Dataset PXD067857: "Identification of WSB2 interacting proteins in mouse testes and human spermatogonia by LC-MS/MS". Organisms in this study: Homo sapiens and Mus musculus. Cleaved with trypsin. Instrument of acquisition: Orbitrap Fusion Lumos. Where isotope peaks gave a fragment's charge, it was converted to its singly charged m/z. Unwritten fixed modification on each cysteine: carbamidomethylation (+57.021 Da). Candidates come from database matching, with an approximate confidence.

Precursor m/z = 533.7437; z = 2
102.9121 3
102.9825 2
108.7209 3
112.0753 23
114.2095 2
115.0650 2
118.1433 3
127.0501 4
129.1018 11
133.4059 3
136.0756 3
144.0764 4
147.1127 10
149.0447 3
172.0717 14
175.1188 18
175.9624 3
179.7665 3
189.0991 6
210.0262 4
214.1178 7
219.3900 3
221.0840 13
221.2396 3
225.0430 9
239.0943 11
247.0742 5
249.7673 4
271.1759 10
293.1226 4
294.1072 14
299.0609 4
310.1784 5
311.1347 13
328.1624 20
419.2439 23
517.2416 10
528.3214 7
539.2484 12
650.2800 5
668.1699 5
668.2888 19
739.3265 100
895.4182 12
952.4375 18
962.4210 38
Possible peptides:
  NGK[+27.9949]AEDNYK, probability 90%
PTMs: formylation on K3
Formula: C44H67N13O18
Theoretical neutral mass: 1065.4727 Da
Error: +0.1 ppm
Cleavages seen: 7 of 8
Neutral mass: 1065.473 Da
Residues whose order the peaks leave open: D6-N7
Matched peaks:
| m/z | ion |
|---|---|
| 147.1127 | y(1) |
| 310.1784 | y(2) |
| 539.2484 | y(4) |
| 668.2888 | y(5) |
| 739.3265 | y(6) |
| 895.4182 | y(7) |
| 952.4375 | y(8) |
| 172.0717 | b(2) |
| 328.1624 | b(3) |
| 129.1018 | y(1)-H2O |
| 650.2800 | y(5)-H2O |
| 311.1347 | b(3)-NH3 |
| 144.0764 | a(2) |
| 214.1178 | internal-GK[+27.9949] |
| 136.0756 | Imm-Y |